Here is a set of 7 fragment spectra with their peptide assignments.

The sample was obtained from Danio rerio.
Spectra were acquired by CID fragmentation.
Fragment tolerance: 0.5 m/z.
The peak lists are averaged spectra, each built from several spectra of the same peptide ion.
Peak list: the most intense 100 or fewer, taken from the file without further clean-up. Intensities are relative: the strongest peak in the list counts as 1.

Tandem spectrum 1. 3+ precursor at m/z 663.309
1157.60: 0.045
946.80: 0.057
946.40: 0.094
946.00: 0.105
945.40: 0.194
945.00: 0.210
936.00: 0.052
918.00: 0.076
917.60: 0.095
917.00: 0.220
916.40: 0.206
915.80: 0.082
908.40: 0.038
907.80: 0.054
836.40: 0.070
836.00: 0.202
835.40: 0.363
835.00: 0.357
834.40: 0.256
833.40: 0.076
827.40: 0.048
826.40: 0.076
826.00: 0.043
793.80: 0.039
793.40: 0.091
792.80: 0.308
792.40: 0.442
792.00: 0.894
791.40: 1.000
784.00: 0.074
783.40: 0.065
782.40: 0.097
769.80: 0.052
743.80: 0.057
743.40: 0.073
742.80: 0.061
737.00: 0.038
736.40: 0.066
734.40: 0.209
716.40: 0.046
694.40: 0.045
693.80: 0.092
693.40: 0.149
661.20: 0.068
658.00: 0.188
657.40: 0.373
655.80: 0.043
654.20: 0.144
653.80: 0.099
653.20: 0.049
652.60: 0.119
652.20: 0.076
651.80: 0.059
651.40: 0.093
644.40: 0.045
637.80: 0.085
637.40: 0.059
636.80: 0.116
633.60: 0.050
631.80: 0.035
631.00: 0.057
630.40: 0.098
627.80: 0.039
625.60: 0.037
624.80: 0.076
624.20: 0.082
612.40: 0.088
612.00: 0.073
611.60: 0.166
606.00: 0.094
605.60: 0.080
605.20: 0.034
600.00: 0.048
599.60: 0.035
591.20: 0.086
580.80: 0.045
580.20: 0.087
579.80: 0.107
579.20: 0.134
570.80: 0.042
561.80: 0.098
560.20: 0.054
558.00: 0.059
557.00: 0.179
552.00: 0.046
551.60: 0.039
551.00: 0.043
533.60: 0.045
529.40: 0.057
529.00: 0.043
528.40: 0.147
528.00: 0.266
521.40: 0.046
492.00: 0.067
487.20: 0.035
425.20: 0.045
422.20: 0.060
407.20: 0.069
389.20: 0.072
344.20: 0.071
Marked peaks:
422.20	y3 +SC(cam)R
521.40	y4 +V
1157.60	y9
579.20	y9++
636.80	y10++ +D
693.40	y11++ +L
791.40	y13++ +PV
835.00	y14++ +S
916.40	y15++ +Y
611.60	y15+++
945.00	y16++ +G
630.40	y16+++
407.20	b4
716.40	b7 +PVL
389.20	b4-H2O
657.40	p-H2O+++
Candidate: VGYSPVLDC(cam)HTTHVSC(cam)R (confidence 99%)
Formula: C83H130N26O27S2
Bond coverage: 9 of 16
Stretches of unproven order: P5-V6, C9-H13, S15-R17

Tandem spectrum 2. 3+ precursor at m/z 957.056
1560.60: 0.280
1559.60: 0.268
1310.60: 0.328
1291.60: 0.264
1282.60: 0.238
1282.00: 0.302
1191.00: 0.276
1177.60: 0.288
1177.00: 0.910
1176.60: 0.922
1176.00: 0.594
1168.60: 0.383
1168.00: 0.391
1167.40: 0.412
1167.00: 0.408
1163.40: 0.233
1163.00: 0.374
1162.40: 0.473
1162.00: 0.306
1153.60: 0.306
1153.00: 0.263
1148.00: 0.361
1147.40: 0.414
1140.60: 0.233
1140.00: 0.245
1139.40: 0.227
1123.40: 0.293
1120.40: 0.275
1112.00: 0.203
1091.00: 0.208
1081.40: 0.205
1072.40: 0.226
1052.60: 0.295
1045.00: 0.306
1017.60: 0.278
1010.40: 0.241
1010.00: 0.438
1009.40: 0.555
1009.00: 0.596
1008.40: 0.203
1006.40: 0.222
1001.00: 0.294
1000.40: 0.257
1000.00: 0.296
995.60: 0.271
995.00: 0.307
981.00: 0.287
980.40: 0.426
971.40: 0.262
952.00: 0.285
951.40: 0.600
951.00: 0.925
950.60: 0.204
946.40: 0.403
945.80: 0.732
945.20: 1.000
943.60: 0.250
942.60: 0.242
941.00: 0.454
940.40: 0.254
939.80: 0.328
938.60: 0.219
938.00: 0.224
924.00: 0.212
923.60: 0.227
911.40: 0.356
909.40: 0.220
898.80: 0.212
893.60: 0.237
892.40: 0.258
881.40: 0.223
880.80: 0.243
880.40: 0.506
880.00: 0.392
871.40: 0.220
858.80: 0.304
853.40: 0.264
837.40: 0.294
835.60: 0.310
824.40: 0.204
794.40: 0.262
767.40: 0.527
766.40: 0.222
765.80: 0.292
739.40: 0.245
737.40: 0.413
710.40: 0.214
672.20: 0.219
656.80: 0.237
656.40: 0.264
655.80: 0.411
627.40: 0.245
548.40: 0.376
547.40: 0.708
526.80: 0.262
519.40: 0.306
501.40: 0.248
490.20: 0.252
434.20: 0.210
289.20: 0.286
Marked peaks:
289.20	y3 +GGR
490.20	y6 +GGS
547.40	y7 +G
710.40	y8 +Y
767.40	y9 +G
824.40	y10 +G
938.60	y12 +GG
995.60	y13 +G
1052.60	y14 +G
526.80	y14++
1139.40	y15 +S
627.40	y17++ +GG
1310.60	y18 +G
737.40	y19++ +Y
765.80	y20++ +G
794.40	y21++ +G
880.00	y24++ +GGG
923.60	y25++ +S
980.40	y27++ +GG
1009.00	y28++ +G
1147.40	y31++ +GGY
1176.00	y32++ +G
519.40	b6
853.40	b10
1282.60	b17
1559.60	b20 +GGY
837.40	b22++ +GG
909.40	b24++ +GS
938.00	b25++ +G
995.00	b27++ +GG
1162.40	b31++
892.40	b11-H2O
1006.40	b13-H2O
1153.00	b31-H2O++
951.40	p-H2O+++
1560.60	b20 M+1
Candidate: SGGGPYGGGYGGGSGGGGGYGGGSGGGGGGYGGGSGGR (confidence 99%)
Formula: C115H161N41O47
Bond coverage: 23 of 37
Stretches of unproven order: S1-Y6, G8-Y10, G33-S35, G36-R38

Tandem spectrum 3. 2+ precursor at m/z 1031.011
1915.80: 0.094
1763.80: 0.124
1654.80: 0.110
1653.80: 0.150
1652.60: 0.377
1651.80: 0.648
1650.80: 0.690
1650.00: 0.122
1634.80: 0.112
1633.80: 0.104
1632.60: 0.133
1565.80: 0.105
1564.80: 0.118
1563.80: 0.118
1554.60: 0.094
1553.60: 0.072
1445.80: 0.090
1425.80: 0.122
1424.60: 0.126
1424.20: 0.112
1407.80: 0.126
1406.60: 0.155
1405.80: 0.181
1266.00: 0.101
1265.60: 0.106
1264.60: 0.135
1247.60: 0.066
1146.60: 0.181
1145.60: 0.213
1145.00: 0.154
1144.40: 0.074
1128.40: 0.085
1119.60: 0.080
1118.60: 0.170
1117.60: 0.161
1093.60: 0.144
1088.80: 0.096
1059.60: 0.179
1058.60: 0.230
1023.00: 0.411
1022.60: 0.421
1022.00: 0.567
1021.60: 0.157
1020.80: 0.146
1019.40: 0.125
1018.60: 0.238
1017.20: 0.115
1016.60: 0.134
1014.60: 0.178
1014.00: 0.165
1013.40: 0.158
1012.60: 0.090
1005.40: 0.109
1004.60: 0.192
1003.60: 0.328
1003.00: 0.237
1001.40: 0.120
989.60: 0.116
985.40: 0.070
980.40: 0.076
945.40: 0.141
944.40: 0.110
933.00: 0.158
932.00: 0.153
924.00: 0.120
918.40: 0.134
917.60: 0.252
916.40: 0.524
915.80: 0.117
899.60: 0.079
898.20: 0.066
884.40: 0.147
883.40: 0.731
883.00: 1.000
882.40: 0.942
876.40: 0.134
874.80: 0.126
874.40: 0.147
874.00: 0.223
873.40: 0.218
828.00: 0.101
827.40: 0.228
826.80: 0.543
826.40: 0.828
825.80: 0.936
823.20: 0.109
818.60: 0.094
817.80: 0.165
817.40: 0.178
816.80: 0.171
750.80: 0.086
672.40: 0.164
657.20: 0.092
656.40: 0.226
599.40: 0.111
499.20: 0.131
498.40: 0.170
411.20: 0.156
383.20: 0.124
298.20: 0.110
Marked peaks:
498.40	y4
599.40	y5 +T
656.40	y6 +G
916.40	y8 +PY
1003.60	y9 +S
1117.60	y10 +N
1264.60	y11 +F
1424.60	y12 +C(cam)
1553.60	y13 +E
1650.80	y14 +P
825.80	y14++
1763.80	y15 +L
882.40	y15++
932.00	y16++ +V
298.20	b3 +VVV
411.20	b4 +L
944.40	b8
1058.60	b9 +N
1145.60	b10 +S
1405.80	b12 +PY
1563.80	b14 +GT
899.60	y8-NH3
985.40	y9-H2O
1247.60	y11-NH3
1445.80	b13-NH3
1022.00	p-H2O++
917.60	y8 M+1
1004.60	y9 M+1
1059.60	b9 M+1
1146.60	b10 M+1
1265.60	y11 M+1
1564.80	b14 M+1
1651.80	y14 M+1
Candidate: VVVLPEC(cam)FNSPYGTGFFK (confidence 99%)
Formula: C98H141N21O26S
Bond coverage: 12 of 17
Protein's organism: Danio rerio
Stretches of unproven order: P11-Y12, G15-K18

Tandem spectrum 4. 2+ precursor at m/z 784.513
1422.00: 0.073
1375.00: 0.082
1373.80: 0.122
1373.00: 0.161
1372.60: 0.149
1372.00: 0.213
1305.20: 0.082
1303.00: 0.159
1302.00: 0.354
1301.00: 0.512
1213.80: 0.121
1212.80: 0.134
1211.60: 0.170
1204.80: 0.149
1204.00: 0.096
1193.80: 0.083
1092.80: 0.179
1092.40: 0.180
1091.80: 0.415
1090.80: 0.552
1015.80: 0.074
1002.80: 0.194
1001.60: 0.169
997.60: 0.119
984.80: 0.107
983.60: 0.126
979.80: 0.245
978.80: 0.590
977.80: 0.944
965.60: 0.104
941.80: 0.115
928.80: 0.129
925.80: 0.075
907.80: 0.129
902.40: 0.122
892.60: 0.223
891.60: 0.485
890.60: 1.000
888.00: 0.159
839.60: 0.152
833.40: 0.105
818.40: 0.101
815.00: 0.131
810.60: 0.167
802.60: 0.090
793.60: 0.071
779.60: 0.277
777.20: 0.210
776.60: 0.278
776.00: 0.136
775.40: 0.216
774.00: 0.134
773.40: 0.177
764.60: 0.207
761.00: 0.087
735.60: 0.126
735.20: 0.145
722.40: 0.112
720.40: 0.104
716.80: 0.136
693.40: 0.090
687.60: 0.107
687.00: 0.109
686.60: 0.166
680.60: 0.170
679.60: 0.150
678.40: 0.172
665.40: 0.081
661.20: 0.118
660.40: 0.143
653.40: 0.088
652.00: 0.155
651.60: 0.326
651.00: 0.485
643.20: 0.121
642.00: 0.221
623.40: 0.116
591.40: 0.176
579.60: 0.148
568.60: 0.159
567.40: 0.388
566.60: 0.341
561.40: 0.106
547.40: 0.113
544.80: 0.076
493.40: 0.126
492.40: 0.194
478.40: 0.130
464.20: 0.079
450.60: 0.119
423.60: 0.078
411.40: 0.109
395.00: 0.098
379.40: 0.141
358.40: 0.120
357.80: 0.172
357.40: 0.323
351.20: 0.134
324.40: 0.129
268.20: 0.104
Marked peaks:
357.40	y3 +PLK
567.40	y5 +PL
680.60	y6 +L
793.60	y7 +L
890.60	y8 +P
977.80	y9 +S
1090.80	y10 +L
1204.00	y11 +I
1301.00	y12 +P
651.00	y12++
1372.00	y13 +A
686.60	y13++
735.20	y14++ +P
268.20	b3 +VPA
478.40	b5 +PI
591.40	b6 +L
678.40	b7 +S
1001.60	b10 +PLL
1422.00	b14
660.40	b7-H2O
1193.80	b12-H2O
568.60	y5 M+1
891.60	y8 M+1
978.80	y9 M+1
1091.80	y10 M+1
1302.00	y12 M+1
Candidate: VPAPILSPLLPLPLK (confidence 99%)
Formula: C78H134N16O17
Bond coverage: 12 of 14
Stretches of unproven order: P11-L12, P13-L14

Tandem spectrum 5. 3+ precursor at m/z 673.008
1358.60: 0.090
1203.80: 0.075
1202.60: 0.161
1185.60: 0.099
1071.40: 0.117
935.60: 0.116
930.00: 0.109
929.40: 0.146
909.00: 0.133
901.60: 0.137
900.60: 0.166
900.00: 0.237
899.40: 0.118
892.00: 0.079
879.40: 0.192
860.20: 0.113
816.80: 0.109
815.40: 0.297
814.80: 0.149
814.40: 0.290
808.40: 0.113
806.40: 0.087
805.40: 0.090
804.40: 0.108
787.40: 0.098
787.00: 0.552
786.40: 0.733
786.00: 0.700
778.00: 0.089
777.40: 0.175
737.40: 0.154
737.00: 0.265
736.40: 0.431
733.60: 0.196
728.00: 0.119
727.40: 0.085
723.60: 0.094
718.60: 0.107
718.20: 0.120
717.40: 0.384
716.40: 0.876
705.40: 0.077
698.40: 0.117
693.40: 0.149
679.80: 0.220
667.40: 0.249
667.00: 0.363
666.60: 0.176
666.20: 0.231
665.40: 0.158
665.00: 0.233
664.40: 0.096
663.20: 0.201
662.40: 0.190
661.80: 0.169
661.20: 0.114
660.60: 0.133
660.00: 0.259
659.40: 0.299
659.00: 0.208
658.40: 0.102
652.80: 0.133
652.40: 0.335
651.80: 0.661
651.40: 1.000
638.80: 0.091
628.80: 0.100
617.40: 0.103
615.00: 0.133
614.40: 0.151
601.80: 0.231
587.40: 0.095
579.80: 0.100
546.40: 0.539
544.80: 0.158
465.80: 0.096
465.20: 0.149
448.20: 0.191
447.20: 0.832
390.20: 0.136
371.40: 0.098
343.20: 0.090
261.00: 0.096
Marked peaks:
261.00	y3 +GGK
390.20	y4 +E
447.20	y5 +G
546.40	y6 +V
659.40	y7 +I
716.40	y8 +G
815.40	y9 +V
929.40	y10 +N
465.20	y10++
579.80	y12++ +EV
909.00	y19++
544.80	b11++
1202.60	b12 +N
601.80	b12++
651.40	b13++ +V
1358.60	b14 +G
679.80	b14++
736.40	b15++ +I
786.40	b16++ +V
814.40	b17++ +G
879.40	b18++ +E
698.40	y8-H2O
727.40	b15-H2O++
343.20	a4
667.00	p-H2O+++
448.20	y5 M+1
717.40	y8 M+1
Candidate: SLGLSESGEEVNVGIVGEGGK (confidence 99%)
Formula: C84H141N23O34
Bond coverage: 10 of 20
Stretches of unproven order: S1-L2, G3-E9, E10-V11, G19-K21

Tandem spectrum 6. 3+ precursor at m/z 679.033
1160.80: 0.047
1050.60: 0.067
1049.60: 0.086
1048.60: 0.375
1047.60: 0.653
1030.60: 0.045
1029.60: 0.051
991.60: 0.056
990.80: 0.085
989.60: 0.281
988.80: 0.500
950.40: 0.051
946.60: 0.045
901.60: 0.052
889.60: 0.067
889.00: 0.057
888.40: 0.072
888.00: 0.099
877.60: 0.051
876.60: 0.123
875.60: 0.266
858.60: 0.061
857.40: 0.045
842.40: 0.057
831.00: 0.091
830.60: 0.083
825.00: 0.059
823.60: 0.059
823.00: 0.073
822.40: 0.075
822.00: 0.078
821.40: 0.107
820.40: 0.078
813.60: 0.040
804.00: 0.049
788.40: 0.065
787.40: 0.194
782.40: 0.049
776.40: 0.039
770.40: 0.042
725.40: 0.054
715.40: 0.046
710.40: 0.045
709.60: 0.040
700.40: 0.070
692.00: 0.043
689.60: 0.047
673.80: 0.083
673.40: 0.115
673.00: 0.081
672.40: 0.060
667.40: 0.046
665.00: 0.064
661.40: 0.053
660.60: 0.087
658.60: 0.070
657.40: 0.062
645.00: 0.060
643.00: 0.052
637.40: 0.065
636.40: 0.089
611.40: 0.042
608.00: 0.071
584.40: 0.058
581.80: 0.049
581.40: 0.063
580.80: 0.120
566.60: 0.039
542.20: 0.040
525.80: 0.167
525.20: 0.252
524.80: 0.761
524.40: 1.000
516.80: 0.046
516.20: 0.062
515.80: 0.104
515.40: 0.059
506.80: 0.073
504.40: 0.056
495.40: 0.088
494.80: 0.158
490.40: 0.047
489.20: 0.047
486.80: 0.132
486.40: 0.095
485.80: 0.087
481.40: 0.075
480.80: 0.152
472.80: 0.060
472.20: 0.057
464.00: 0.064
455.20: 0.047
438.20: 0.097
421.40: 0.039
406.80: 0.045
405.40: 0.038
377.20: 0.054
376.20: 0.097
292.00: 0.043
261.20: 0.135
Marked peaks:
261.20	y2 +NK
376.20	y3 +D
636.40	y5 +FI
821.40	y7 +GQ
1047.60	y9 +PE
524.40	y9++
580.80	y10++ +I
504.40	b4
776.40	b7 +NAS
875.60	b8 +V
988.80	b9 +I
494.80	b9++
830.60	b15++
888.00	b16++ +D
485.80	b9-H2O++
673.40	p-H2O+++
876.60	b8 M+1
1048.60	y9 M+1
Candidate: YKVLNASVIPEGQFIDNK (confidence 99%)
Formula: C93H147N23O28
Bond coverage: 8 of 17
Stretches of unproven order: Y1-L4, N5-S7, P10-E11, G12-Q13, F14-I15, N17-K18

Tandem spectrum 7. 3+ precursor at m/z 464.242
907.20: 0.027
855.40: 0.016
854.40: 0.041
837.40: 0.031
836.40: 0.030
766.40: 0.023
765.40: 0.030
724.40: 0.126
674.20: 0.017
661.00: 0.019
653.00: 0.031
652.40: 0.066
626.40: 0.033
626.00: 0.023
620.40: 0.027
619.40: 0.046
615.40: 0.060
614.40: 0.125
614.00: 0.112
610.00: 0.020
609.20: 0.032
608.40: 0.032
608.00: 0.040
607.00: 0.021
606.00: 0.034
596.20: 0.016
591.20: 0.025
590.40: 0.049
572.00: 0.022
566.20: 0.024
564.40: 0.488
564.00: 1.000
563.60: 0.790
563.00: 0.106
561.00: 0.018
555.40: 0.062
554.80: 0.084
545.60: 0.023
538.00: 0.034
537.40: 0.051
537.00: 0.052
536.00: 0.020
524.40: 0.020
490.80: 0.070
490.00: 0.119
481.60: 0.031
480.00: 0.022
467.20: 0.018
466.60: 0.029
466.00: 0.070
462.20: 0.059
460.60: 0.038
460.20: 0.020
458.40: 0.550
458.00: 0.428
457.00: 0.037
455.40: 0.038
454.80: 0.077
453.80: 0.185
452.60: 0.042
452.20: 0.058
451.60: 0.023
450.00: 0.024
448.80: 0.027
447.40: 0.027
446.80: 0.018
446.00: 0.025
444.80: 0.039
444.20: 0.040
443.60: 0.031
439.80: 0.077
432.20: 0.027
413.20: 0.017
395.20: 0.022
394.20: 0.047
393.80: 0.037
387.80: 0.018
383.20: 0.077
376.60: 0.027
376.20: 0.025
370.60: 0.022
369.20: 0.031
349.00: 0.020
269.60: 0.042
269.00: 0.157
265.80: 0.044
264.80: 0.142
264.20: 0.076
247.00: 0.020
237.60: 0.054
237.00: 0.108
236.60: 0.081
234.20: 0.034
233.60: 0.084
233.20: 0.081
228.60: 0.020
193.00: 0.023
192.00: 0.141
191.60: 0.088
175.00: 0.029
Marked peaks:
369.20	y3 +GHR
233.60	y4++ +P
537.40	y5 +A
269.00	y5++
652.40	y6 +D
765.40	y7 +I
564.00	y10++ +FTI
614.40	y11++ +T
626.40	b5
854.40	b7 +ID
554.80	y10-H2O++
237.00	a2
458.40	p-H2O+++
855.40	b7 M+1
Candidate: YTFTIIDAPGHR (confidence 99%)
Formula: C64H95N17O18
Bond coverage: 7 of 11
Stretches of unproven order: F3-I5, G10-R12